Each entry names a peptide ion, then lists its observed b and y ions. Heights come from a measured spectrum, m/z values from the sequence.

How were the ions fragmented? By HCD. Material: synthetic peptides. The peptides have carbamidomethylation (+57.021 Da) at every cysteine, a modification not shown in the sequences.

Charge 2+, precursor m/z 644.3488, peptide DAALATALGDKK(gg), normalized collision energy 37
1030.589 7 "y9"
917.505 33 "y8"
846.468 35 "y7"
745.420 24 "y6"
727.398 2 "b8"
674.383 31 "y5"
614.314 2 "b7"
561.299 45 "y4"
543.277 7 "b6"
504.278 16 "y3"
442.230 5 "b5"
389.251 36 "y2"
371.193 17 "b4"
261.156 15 "y1"
258.108 100 "b3"
187.071 69 "b2"

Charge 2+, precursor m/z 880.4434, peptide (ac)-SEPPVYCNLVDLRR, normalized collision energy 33
1404.742 2 "y11"
1208.620 3 "y9"
1045.557 2 "y8"
815.922 2 "y13^2"
751.401 100 "y12^2"
715.330 2 "b6"
702.874 10 "y11^2"
658.399 2 "y5"
604.814 4 "y9^2"
559.331 4 "y4"
552.266 5 "b5"
523.282 2 "y8^2"
453.198 4 "b4"
444.304 27 "y3"
356.145 8 "b3"
259.092 3 "b2"
175.119 34 "y1"
130.050 3 "b1"

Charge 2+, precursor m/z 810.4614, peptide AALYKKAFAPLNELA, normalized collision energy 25
1417.784 2 "b13"
1364.757 3 "y12"
1288.741 4 "b12"
1201.694 5 "y11"
1174.698 11 "b11"
1073.599 6 "y10"
1061.614 1 "b10"
964.561 48 "b9"
945.504 1 "y9"
893.524 18 "b8"
874.467 2 "y8"
774.943 4 "y14^2"
765.938 81 "b14^2"
746.456 9 "b7"
739.424 8 "y13^2"
727.398 16 "y7"
709.396 100 "b13^2"
682.882 6 "y12^2"
675.419 5 "b6"
656.361 48 "y6"
644.874 15 "b12^2"
601.351 1 "y11^2"
587.853 5 "b11^2"
547.324 3 "b5"
446.225 4 "y4"
419.229 9 "b4"
332.182 2 "y3"
256.166 25 "b3"
203.139 6 "y2"
143.081 5 "b2"

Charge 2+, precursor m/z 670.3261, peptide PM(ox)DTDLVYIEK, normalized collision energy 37
1242.592 6 "y10"
1095.557 26 "y9"
980.530 17 "y8"
951.413 14 "b8"
879.482 14 "y7"
788.349 59 "b7"
764.455 20 "y6"
689.281 65 "b6"
651.371 25 "y5"
576.197 100 "b5"
552.303 88 "y4"
461.170 30 "b4"
389.239 54 "y3"
360.122 62 "b3"
276.155 86 "y2"
245.095 69 "b2"
147.113 70 "y1"

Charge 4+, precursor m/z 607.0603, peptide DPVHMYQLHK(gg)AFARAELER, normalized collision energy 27
989.010 10 "y15^2"
923.490 10 "y14^2"
871.377 4 "b7"
841.958 5 "y13^2"
777.929 11 "y12^2"
738.385 20 "y17^3"
721.387 17 "y11^2"
705.362 100 "y16^3"
682.332 2 "b10^2"
659.676 38 "y15^3"
652.857 21 "y10^2"
615.995 16 "y14^3"
561.641 2 "y13^3"
531.788 13 "y9^2"
518.955 3 "y12^3"
481.260 11 "y11^3"
449.214 6 "b4"
436.192 3 "b7^2"
312.155 6 "b3"
213.087 8 "b2"
175.119 7 "y1"

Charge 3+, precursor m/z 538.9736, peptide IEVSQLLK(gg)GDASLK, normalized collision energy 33
1273.711 7 "y11"
1186.679 4 "y10"
1058.620 26 "y9"
945.536 47 "y8"
832.452 66 "y7"
783.461 5 "b7"
751.415 8 "y13^2"
686.893 13 "y12^2"
670.377 12 "b6"
637.359 23 "y11^2"
593.843 4 "y10^2"
590.314 100 "y6"
557.293 16 "b5"
533.293 9 "y5"
529.814 10 "y9^2"
473.272 14 "y8^2"
418.266 25 "y4"
416.730 13 "y7^2"
347.229 10 "y3"
342.202 7 "b3"
260.197 9 "y2"
243.134 64 "b2"
147.113 17 "y1"

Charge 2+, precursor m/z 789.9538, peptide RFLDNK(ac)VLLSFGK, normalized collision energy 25
1432.795 37 "b12"
1375.773 65 "b11"
1228.705 63 "b10"
1141.673 94 "b9"
1047.620 65 "y9"
1028.589 72 "b8"
915.505 55 "b7"
816.436 22 "b6"
763.471 5 "y7"
716.901 4 "b12^2"
664.403 36 "y6"
614.856 22 "b10^2"
571.340 21 "b9^2"
551.319 40 "y5"
532.288 92 "b4"
514.798 37 "b8^2"
458.256 31 "b7^2"
438.235 100 "y4"
417.261 4 "b3"
408.722 7 "b6^2"
351.203 60 "y3"
204.134 68 "y2"
147.113 23 "y1"

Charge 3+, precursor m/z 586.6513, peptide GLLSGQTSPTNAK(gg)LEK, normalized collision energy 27
1202.638 26 "y10"
1101.590 35 "y9"
1056.532 2 "b11"
1014.558 100 "y8"
917.505 9 "y7"
816.457 16 "y6"
794.420 62 "y14^2"
737.878 61 "y13^2"
702.414 10 "y5"
694.362 29 "y12^2"
685.357 10 "b13^2"
665.852 4 "y11^2"
657.357 10 "b7"
631.377 11 "y4"
601.822 9 "y10^2"
551.299 11 "y9^2"
507.783 38 "y8^2"
459.256 1 "y7^2"
428.250 2 "b5"
408.732 2 "y6^2"
389.239 10 "y3"
371.229 8 "b4"
351.711 2 "y5^2"
284.197 18 "b3"
276.155 6 "y2"
171.113 39 "b2"
147.113 7 "y1"